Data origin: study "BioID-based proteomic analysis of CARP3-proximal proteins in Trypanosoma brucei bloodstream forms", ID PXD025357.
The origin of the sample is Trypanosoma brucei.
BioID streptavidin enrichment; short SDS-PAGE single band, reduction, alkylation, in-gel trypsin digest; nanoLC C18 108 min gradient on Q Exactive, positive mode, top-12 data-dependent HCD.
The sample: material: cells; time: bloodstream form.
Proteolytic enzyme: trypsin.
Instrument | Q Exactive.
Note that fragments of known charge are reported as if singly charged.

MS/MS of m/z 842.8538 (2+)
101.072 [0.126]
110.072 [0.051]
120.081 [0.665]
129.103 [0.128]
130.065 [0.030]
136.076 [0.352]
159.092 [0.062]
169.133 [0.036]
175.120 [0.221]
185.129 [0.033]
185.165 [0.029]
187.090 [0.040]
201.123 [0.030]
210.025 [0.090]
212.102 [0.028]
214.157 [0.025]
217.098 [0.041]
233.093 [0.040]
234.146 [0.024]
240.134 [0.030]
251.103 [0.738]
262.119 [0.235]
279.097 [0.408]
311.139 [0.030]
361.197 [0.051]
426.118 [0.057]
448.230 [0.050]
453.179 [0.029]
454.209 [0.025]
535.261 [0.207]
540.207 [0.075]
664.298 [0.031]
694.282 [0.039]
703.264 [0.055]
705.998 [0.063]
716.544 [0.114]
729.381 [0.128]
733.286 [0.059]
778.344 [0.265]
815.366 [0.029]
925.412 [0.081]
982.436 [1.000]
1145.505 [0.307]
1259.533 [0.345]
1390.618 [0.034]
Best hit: DYFNYGFNESSWR
Assignment confidence: 0.99
Lower-ranked matches: n/a
Calculated monoisotopic mass: 1683.6954 Da; Precursor mass error: -1.4 ppm; Bonds covered: 11 of 12; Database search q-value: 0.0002; From protein: C3H1-type domain-containing protein (Tb05.45E22.620, Q57Z17)
Fragment annotation: y(1) 175.120, y(2) 361.197, y(3) 448.230, y(4) 535.261, y(5) 664.298, y(6) 778.344, y(7) 925.412, y(8) 982.436, y(9) 1145.505, y(10) 1259.533, b(2) 279.097, b(4) 540.207, b(5) 703.264, y(7)-H2O++ 454.209, a(2) 251.103, internal FN 262.119, internal YF 311.139, imm F 120.081, imm Y 136.076, imm W 159.092